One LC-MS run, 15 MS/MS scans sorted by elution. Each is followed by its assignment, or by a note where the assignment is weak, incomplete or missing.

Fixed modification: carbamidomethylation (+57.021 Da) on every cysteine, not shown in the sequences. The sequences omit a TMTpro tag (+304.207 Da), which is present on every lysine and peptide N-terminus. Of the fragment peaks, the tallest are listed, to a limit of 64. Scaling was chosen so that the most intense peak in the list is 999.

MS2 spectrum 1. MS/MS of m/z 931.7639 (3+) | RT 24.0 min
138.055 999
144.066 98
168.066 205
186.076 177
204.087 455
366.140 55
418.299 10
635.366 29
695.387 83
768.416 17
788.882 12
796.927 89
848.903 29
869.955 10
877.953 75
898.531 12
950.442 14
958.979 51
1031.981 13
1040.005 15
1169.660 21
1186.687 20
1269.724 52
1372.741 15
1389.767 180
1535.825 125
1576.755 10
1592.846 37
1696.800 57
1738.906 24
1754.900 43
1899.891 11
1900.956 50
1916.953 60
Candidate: ITLHEN(HexNAc4Hex4Fuc1)R (highly likely, 90%)
Modified residues: an N-glycan of composition HexNAc4Hex4Fuc1 on N6 | Formula: C107[13C]7H190N18[15N]2O59 | Precursor mass error: +1.5 ppm | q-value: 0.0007
Fragment assignments: 418.299 = b1; 898.531 = b5; 138.055 = HexNAc fragment oxonium; 144.066 = HexNAc fragment oxonium; 168.066 = HexNAc-2H2O oxonium; 186.076 = HexNAc-H2O oxonium; 204.087 = HexNAc oxonium; 366.140 = HexHexNAc oxonium; 695.387 = Y1++; 768.416 = Y1+Fuc++; 796.927 = Y2++; 869.955 = Y2+Fuc++; 877.953 = Y3++; 958.979 = Y4++; 1040.005 = Y5++; 1186.687 = Y0; 1389.767 = Y1; 1535.825 = Y1+Fuc; 1592.846 = Y2; 1738.906 = Y2+Fuc; 1754.900 = Y3; 1916.953 = Y4

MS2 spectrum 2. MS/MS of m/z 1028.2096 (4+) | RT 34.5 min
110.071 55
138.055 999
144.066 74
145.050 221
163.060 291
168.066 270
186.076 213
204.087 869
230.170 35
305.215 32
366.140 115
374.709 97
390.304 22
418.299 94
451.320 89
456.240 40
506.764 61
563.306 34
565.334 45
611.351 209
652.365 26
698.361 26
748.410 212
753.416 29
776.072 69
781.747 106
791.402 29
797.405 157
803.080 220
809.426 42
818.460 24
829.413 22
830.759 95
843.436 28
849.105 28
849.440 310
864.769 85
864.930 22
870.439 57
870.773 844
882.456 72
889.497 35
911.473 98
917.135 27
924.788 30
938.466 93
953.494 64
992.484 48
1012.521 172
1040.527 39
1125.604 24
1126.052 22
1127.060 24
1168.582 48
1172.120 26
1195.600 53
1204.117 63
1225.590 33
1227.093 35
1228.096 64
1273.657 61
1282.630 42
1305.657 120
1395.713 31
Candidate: LM(ox)STEASQN(HexNAc2Hex8)ITYHCK (highly likely, 90%)
Modified residues: oxidation on M2 and an N-glycan of composition HexNAc2Hex8 on N9 | Formula: C154[13C]14H275N25[15N]4O83S2 | Precursor mass error: +2.7 ppm | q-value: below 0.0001
Fragment assignments: 451.320 = y1; 611.351 = y2; 748.410 = y3; 374.709 = y3++; 911.473 = y4; 456.240 = y4++; 1012.521 = y5; 506.764 = y5++; 1125.604 = y6; 563.306 = y6++; 418.299 = b1; 565.334 = b2; 652.365 = b3; 753.416 = b4; 882.456 = b5; 953.494 = b6; 1040.527 = b7; 1168.582 = b8; 1282.630 = b9; 1395.713 = b10; 818.460 = b5-CH4SO; 889.497 = b6-CH4SO; 390.304 = a1; 138.055 = HexNAc fragment oxonium; 144.066 = HexNAc fragment oxonium; 168.066 = HexNAc-2H2O oxonium; 186.076 = HexNAc-H2O oxonium; 204.087 = HexNAc oxonium; 366.140 = HexHexNAc oxonium; 803.080 = Y0+++; 870.773 = Y1+++; 938.466 = Y2+++; 992.484 = Y3+++; 1204.117 = Y0++; 1305.657 = Y1++; 110.071 = H immonium; 305.215 = whole tag

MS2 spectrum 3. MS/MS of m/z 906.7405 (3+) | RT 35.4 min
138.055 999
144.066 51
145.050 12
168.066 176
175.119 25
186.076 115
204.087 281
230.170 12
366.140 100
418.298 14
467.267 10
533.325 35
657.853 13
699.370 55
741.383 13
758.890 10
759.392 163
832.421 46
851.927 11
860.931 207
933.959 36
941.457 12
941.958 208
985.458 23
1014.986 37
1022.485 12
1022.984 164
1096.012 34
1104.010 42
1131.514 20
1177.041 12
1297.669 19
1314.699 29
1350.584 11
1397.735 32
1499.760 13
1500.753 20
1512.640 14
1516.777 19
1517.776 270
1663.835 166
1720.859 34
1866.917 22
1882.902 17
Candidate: LDGSTN(HexNAc3Hex4Fuc1)FTR (highly likely, 90%)
Modified residues: an N-glycan of composition HexNAc3Hex4Fuc1 on N6 | Formula: C104[13C]7H181N17[15N]2O58 | Precursor mass error: +0.9 ppm | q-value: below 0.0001
Fragment assignments: 175.119 = y1; 418.298 = b1; 533.325 = b2; 138.055 = HexNAc fragment oxonium; 144.066 = HexNAc fragment oxonium; 168.066 = HexNAc-2H2O oxonium; 186.076 = HexNAc-H2O oxonium; 204.087 = HexNAc oxonium; 366.140 = HexHexNAc oxonium; 657.853 = Y0++; 759.392 = Y1++; 832.421 = Y1+Fuc++; 860.931 = Y2++; 933.959 = Y2+Fuc++; 941.958 = Y3++; 1022.984 = Y4++; 1104.010 = Y5++; 1314.699 = Y0; 1517.776 = Y1; 1663.835 = Y1+Fuc; 1720.859 = Y2; 1866.917 = Y2+Fuc; 1882.902 = Y3

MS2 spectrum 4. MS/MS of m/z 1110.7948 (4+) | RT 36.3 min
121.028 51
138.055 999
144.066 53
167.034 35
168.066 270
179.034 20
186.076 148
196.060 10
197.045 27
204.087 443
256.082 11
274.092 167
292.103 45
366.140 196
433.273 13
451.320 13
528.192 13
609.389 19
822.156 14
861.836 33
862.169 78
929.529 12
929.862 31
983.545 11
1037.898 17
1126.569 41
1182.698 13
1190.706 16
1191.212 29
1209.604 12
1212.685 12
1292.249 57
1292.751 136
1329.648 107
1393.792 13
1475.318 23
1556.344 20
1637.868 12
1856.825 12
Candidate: QVIQNVTHKDSAK, glycosylated (about 2060 Da of glycan, composition uncertain) (highly likely, 90%)
Fragment assignments: 451.320 = y1; 609.389 = y3; 433.273 = b1; 138.055 = HexNAc fragment oxonium; 144.066 = HexNAc fragment oxonium; 168.066 = HexNAc-2H2O oxonium; 186.076 = HexNAc-H2O oxonium; 204.087 = HexNAc oxonium; 274.092 = NeuAc-H2O oxonium; 292.103 = NeuAc oxonium; 366.140 = HexHexNAc oxonium; 528.192 = Hex2HexNAc oxonium; 861.836 = Y1+++; 929.529 = Y2+++; 983.545 = Y3+++; 1190.706 = Y0++; 1292.249 = Y1++; 1393.792 = Y2++; 862.169 = Y1+++ M+1; 929.862 = Y2+++ M+1; 1191.212 = Y0++ M+1; 1292.751 = Y1++ M+1

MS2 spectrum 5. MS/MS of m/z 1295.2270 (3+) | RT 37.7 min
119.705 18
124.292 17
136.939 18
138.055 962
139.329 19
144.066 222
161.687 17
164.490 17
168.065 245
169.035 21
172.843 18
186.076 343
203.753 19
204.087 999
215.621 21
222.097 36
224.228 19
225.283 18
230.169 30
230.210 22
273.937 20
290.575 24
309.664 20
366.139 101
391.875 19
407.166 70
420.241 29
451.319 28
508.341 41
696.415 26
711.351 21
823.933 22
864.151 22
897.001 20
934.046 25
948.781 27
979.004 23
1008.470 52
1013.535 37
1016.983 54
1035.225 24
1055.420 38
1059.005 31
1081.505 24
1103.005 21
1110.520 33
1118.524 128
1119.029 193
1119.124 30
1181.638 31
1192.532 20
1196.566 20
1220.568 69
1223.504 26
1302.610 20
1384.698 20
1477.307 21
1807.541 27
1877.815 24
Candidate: DECWCPANSTGK with an N-glycan of about 1851 Da, composition not settled (highly likely, 90%)
Fragment assignments: 451.319 = y1; 508.341 = y2; 696.415 = y4; 420.241 = b1; 1055.420 = b5; 1223.504 = b7; 138.055 = HexNAc fragment oxonium; 144.066 = HexNAc fragment oxonium; 168.065 = HexNAc-2H2O oxonium; 186.076 = HexNAc-H2O oxonium; 204.087 = HexNAc oxonium; 366.139 = HexHexNAc oxonium; 1016.983 = Y0++; 1118.524 = Y1++; 1119.029 = Y1++ M+1

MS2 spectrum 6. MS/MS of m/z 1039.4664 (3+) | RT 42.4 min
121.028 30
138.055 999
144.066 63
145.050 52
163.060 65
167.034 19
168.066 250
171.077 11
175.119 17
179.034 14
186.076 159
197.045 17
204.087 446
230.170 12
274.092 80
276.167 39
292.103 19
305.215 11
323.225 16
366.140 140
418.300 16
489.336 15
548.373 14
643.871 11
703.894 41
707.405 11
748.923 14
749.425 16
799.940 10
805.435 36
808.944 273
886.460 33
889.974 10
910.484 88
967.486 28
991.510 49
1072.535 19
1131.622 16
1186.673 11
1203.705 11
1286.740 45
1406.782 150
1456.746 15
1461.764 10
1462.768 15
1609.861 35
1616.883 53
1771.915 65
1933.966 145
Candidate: GSLSYLNVTR, glycosylated (about 1703 Da of glycan, composition uncertain) (highly likely, 90%)
Fragment assignments: 175.119 = y1; 276.167 = y2; 138.055 = HexNAc fragment oxonium; 144.066 = HexNAc fragment oxonium; 168.066 = HexNAc-2H2O oxonium; 186.076 = HexNAc-H2O oxonium; 204.087 = HexNAc oxonium; 366.140 = HexHexNAc oxonium; 707.405 = Y0++; 808.944 = Y1++; 910.484 = Y2++; 991.510 = Y3++; 1072.535 = Y4++; 1616.883 = Y1; 305.215 = whole tag

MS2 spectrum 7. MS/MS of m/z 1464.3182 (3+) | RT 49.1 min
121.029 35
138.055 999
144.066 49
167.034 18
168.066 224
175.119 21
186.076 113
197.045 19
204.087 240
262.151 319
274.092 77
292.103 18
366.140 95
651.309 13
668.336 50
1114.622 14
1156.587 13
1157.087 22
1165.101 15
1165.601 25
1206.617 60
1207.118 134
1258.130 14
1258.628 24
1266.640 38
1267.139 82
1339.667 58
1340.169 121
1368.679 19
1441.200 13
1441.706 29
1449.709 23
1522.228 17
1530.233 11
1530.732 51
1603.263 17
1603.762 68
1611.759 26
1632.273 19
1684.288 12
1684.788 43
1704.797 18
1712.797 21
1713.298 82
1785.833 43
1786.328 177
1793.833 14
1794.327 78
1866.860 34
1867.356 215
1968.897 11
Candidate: TLYRFEN(HexNAc4Hex5Fuc1NeuAc1)QTGFPPPDSR at M+2 (highly likely, 90%)
Modified residues: an N-glycan of composition HexNAc4Hex5Fuc1NeuAc1 on N7 | Formula: C178[13C]7H287N31[15N]2O88 | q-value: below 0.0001
Fragment assignments: 175.119 = y1; 262.151 = y2; 668.336 = y6; 1114.622 = b6; 651.309 = y6-NH3; 1793.833 = y15-NH3; 138.055 = HexNAc fragment oxonium; 144.066 = HexNAc fragment oxonium; 168.066 = HexNAc-2H2O oxonium; 186.076 = HexNAc-H2O oxonium; 204.087 = HexNAc oxonium; 274.092 = NeuAc-H2O oxonium; 292.103 = NeuAc oxonium; 366.140 = HexHexNAc oxonium; 1165.101 = Y0++; 1266.640 = Y1++; 1339.667 = Y1+Fuc++; 1441.200 = Y2+Fuc++; 1530.233 = Y4++; 1165.601 = Y0++ M+1; 1267.139 = Y1++ M+1; 1340.169 = Y1+Fuc++ M+1; 1441.706 = Y2+Fuc++ M+1; 1530.732 = Y4++ M+1

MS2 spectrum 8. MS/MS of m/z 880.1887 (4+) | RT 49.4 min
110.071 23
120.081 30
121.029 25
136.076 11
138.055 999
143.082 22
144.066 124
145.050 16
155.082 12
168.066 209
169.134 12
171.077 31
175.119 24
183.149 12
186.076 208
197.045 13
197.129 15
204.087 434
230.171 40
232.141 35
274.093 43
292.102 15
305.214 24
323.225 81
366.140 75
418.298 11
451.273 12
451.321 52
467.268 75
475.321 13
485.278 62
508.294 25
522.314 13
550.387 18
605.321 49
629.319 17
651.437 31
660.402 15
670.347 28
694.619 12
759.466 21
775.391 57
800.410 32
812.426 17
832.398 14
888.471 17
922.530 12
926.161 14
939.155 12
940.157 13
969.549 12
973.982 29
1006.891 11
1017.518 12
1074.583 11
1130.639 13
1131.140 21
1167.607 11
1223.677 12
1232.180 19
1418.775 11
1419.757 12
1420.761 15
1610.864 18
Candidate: NLQVYNATSNSLTVK with an N-glycan of about 1257 Da, composition not settled (highly likely, 90%)
Fragment assignments: 451.321 = y1; 550.387 = y2; 651.437 = y3; 660.402 = b3; 759.466 = b4; 922.530 = b5; 138.055 = HexNAc fragment oxonium; 144.066 = HexNAc fragment oxonium; 168.066 = HexNAc-2H2O oxonium; 186.076 = HexNAc-H2O oxonium; 204.087 = HexNAc oxonium; 366.140 = HexHexNAc oxonium; 1130.639 = Y0++; 1232.180 = Y1++; 136.076 = Y immonium; 305.214 = whole tag; 1131.140 = Y0++ M+1

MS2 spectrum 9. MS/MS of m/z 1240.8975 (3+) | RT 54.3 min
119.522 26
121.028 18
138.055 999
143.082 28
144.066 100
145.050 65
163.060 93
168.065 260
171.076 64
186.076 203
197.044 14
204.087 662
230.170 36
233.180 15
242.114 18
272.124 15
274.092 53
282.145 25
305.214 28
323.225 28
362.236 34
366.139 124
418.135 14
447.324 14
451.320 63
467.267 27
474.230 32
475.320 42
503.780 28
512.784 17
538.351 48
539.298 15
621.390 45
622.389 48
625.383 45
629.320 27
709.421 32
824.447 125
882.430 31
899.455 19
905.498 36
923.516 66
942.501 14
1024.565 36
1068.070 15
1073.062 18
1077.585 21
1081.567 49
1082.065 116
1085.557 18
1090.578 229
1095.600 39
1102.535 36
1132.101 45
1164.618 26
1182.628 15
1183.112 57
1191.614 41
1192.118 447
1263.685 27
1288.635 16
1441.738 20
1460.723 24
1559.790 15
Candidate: GIFSDVTASVCN(HexNAc2Hex7)SSK (highly likely, 90%)
Modified residues: an N-glycan of composition HexNAc2Hex7 on N12 | Formula: C139[13C]14H252N22[15N]4O76S | Precursor mass error: -0.5 ppm | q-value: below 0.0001
Fragment assignments: 451.320 = y1; 538.351 = y2; 625.383 = y3; 899.455 = y5; 1085.557 = y7; 629.320 = y9++; 362.236 = b1; 475.320 = b2; 622.389 = b3; 709.421 = b4; 824.447 = b5; 923.516 = b6; 1024.565 = b7; 1095.600 = b8; 1182.628 = b9; 1441.738 = b11; 882.430 = y5-NH3; 905.498 = b6-H2O; 1077.585 = b8-H2O; 1164.618 = b9-H2O; 1263.685 = b10-H2O; 447.324 = a2; 138.055 = HexNAc fragment oxonium; 144.066 = HexNAc fragment oxonium; 168.065 = HexNAc-2H2O oxonium; 186.076 = HexNAc-H2O oxonium; 204.087 = HexNAc oxonium; 366.139 = HexHexNAc oxonium; 1090.578 = Y0++; 1192.118 = Y1++; 305.214 = whole tag

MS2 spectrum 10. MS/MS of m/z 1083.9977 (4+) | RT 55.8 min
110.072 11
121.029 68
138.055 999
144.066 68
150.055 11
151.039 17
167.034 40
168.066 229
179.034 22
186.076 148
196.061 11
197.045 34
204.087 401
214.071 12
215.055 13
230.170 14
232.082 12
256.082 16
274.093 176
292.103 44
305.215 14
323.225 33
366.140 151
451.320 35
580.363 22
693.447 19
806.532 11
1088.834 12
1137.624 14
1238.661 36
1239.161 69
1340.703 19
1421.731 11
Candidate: no reliable match

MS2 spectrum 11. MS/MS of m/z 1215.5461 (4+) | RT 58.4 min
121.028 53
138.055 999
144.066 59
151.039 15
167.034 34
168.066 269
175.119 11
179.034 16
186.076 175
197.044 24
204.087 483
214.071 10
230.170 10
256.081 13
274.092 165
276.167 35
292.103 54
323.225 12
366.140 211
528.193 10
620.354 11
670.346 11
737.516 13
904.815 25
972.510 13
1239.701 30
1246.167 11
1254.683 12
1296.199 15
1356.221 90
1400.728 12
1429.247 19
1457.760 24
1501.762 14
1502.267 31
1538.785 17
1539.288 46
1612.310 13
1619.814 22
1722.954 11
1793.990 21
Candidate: KVCQDCPLLAPLN(HexNAc4Hex5Fuc1NeuAc2)DTR (highly likely, 90%)
Modified residues: an N-glycan of composition HexNAc4Hex5Fuc1NeuAc2 on N13 | Formula: C185[13C]14H330N32[15N]4O97S2 | Precursor mass error: -4.9 ppm | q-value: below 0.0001
Fragment assignments: 175.119 = y1; 276.167 = y2; 737.516 = b1; 1239.701 = b5; 620.354 = b5++; 1722.954 = b9; 1793.990 = b10; 138.055 = HexNAc fragment oxonium; 144.066 = HexNAc fragment oxonium; 168.066 = HexNAc-2H2O oxonium; 186.076 = HexNAc-H2O oxonium; 204.087 = HexNAc oxonium; 274.092 = NeuAc-H2O oxonium; 292.103 = NeuAc oxonium; 366.140 = HexHexNAc oxonium; 528.193 = Hex2HexNAc oxonium; 1254.683 = Y0++; 1356.221 = Y1++; 1429.247 = Y1+Fuc++; 1457.760 = Y2++; 1538.785 = Y3++; 1619.814 = Y4++; 1539.288 = Y3++ M+1

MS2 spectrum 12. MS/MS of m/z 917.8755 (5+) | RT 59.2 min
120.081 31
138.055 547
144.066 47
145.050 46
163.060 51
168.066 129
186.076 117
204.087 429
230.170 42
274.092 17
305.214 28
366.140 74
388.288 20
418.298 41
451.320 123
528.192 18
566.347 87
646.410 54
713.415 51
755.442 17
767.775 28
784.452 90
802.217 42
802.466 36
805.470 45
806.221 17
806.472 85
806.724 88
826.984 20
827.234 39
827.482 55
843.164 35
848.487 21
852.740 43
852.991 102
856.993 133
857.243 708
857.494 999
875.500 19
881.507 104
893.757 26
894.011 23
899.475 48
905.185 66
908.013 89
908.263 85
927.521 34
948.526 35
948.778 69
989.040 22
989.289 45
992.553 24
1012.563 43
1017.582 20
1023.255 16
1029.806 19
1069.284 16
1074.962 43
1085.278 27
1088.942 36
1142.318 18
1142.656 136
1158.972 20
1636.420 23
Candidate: LIDNN(HexNAc2Hex5Fuc1)KTEKEILDAFDK (highly likely, 90%)
Modified residues: an N-glycan of composition HexNAc2Hex5Fuc1 on N5 | Formula: C172[13C]28H330N28[15N]8O82 | Precursor mass error: -1.1 ppm | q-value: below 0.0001
Fragment assignments: 451.320 = y1; 566.347 = y2; 713.415 = y3; 784.452 = y4; 899.475 = y5; 1012.563 = y6; 418.298 = b1; 646.410 = b3; 138.055 = HexNAc fragment oxonium; 144.066 = HexNAc fragment oxonium; 168.066 = HexNAc-2H2O oxonium; 186.076 = HexNAc-H2O oxonium; 204.087 = HexNAc oxonium; 366.140 = HexHexNAc oxonium; 528.192 = Hex2HexNAc oxonium; 806.472 = Y0++++; 857.243 = Y1++++; 893.757 = Y1+Fuc++++; 908.013 = Y2++++; 948.526 = Y3++++; 989.040 = Y4++++; 1074.962 = Y0+++; 1142.656 = Y1+++; 120.081 = F immonium; 305.214 = whole tag; 806.724 = Y0++++ M+1; 857.494 = Y1++++ M+1; 894.011 = Y1+Fuc++++ M+1; 908.263 = Y2++++ M+1; 948.778 = Y3++++ M+1; 989.289 = Y4++++ M+1

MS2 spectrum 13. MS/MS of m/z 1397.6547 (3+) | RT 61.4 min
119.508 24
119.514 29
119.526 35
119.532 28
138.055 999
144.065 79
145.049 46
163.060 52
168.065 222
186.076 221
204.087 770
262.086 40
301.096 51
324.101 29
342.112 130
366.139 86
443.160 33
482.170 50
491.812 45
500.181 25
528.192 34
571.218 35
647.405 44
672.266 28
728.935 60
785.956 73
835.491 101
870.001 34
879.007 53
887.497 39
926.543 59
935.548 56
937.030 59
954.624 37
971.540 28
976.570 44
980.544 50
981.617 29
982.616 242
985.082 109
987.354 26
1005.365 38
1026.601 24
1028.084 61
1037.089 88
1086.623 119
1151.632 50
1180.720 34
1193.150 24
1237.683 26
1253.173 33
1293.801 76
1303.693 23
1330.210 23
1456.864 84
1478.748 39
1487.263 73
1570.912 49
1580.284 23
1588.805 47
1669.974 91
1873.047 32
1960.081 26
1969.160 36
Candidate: STGKPTLYN(HexNAc2Hex5)VSLVMSDTAGTCY at M+1 (highly likely, 90%)
Modified residues: an N-glycan of composition HexNAc2Hex5 on N9 | Formula: C163[13C]14H287N29[15N]4O77S2 | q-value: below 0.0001
Fragment assignments: 342.112 = y2; 443.160 = y3; 500.181 = y4; 571.218 = y5; 672.266 = y6; 1005.365 = y9; 982.616 = b4; 491.812 = b4++; 1180.720 = b6; 1293.801 = b7; 647.405 = b7++; 1456.864 = b8; 728.935 = b8++; 1570.912 = b9; 785.956 = b9++; 1669.974 = b10; 835.491 = b10++; 879.007 = b11++; 935.548 = b12++; 1969.160 = b13; 985.082 = b13++; 1151.632 = b16++; 1237.683 = b18++; 324.101 = y2-H2O; 482.170 = y4-H2O; 987.354 = y9-H2O; 870.001 = b11-H2O++; 926.543 = b12-H2O++; 976.570 = b13-NH3++; 1193.150 = b17-H2O++; 954.624 = a4; 138.055 = HexNAc fragment oxonium; 144.065 = HexNAc fragment oxonium; 168.065 = HexNAc-2H2O oxonium; 186.076 = HexNAc-H2O oxonium; 204.087 = HexNAc oxonium; 366.139 = HexHexNAc oxonium; 528.192 = Hex2HexNAc oxonium; 1487.263 = Y0++; 1588.805 = Y1++; 262.086 = internal TC

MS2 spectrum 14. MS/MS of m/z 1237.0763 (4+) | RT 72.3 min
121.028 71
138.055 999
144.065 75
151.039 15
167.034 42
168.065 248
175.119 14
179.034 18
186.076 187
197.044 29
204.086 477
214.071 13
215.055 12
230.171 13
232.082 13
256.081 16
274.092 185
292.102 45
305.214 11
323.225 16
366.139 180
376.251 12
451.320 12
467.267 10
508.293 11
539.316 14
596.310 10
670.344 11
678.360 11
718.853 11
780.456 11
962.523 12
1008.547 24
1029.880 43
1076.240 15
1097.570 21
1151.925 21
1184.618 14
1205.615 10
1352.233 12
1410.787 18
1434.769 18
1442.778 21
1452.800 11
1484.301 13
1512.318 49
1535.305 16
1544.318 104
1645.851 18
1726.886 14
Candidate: AYIQEFQEFSKNISVM(ox)LGR plus an N-glycan near 2061 Da; its composition is open (highly likely, 90%)
Fragment assignments: 175.119 = y1; 678.360 = y6; 376.251 = b1; 539.316 = b2; 780.456 = b4; 1184.618 = b7; 138.055 = HexNAc fragment oxonium; 144.065 = HexNAc fragment oxonium; 168.065 = HexNAc-2H2O oxonium; 186.076 = HexNAc-H2O oxonium; 204.086 = HexNAc oxonium; 366.139 = HexHexNAc oxonium; 1029.880 = Y1+++; 1097.570 = Y2+++; 1205.615 = Y4+++; 1442.778 = Y0++; 1544.318 = Y1++; 1645.851 = Y2++; 1726.886 = Y3++; 305.214 = whole tag

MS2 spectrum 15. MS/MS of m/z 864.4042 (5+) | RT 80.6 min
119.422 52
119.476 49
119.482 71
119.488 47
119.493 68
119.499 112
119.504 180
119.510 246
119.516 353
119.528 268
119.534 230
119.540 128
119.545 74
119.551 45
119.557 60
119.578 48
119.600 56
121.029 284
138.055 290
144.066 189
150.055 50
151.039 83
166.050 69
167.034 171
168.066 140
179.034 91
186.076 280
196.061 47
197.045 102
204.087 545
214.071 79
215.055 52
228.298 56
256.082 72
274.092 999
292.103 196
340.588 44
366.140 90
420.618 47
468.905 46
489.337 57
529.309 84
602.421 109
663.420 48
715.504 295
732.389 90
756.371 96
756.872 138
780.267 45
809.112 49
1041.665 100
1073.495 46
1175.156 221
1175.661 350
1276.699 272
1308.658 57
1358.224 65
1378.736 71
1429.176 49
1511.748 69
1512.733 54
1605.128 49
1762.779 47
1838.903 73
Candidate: no peptide assigned

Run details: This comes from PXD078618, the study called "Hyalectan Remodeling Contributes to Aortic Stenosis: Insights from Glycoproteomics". Species: Homo sapiens. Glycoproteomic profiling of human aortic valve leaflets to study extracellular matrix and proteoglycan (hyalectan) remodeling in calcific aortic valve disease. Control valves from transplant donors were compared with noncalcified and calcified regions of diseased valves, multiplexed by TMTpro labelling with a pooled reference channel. Sample conditions: material: aortic valve leaflet; extract: guanidine HCl extract, glycopeptide enriched (HILIC-Z); multiplexed groups: control valve, noncalcified and calcified regions of diseased valve, pooled reference. The sample was digested using trypsin. Instrument: Orbitrap Ascend, HCD.